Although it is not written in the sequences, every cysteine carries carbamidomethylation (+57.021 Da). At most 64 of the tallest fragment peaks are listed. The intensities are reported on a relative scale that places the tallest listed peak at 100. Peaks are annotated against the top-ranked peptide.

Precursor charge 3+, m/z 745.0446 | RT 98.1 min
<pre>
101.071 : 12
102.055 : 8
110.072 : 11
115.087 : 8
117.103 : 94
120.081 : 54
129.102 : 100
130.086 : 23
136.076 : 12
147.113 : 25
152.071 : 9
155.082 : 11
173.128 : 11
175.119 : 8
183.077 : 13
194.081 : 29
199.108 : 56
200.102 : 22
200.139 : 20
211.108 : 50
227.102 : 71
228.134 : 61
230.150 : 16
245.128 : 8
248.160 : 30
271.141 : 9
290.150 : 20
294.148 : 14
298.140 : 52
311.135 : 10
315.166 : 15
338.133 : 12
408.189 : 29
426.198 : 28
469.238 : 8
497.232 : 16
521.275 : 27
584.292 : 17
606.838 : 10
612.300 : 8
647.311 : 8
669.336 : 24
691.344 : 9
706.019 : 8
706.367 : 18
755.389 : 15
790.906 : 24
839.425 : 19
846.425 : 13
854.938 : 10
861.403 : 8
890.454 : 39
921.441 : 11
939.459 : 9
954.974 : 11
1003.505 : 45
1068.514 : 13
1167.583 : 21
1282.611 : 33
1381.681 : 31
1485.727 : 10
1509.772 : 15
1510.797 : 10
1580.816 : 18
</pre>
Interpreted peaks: imm. Q 101.071; imm. E 102.055; imm. F 120.081; y1-H2O+ 129.102; y1-NH3+ 130.086; y1+ 147.113; internal PE-CO 199.108; internal AQ 200.102; a2+ 200.139; b2-NH3+ 211.108; internal PE 227.102; b2+ 228.134; y2-H2O+ 230.150; y2+ 248.160; internal AQA 271.141; internal PEA 298.140; y3+ 408.189; internal QPEA 426.198; internal PEAQA 497.232; y4+ 521.275; y9++ 584.292; y17+++ 669.336; y11++ 691.344; y12++ 755.389; y13++ 790.906; y14-NH3++ 846.425; y14++ 854.938; y15++ 890.454; y7+ 921.441; y16++ 954.974; y17++ 1003.505; y8+ 1068.514; y9+ 1167.583; y10+ 1282.611; y11+ 1381.681; y12+ 1509.772; y13+ 1580.816
Matches:
#1 VQPEAQAKVDVFREDLCTK 0.99
Explained intensity: 72%
Cleavages seen: 15 of 18
Protein: Proteasome activator complex subunit 1 (PSME1, Q06323)
Order not fixed by the main ion series: V1-Q2, R13-D15

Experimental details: The sample is from Homo sapiens. Sample conditions: material: peripheral blood mononuclear cells; treatment: inflammatory stimulation; extract: cytoplasmic protein fraction; method: Q Exactive, shotgun LC-MS/MS. Cleavage enzyme: trypsin. Fragmentation was carried out by HCD.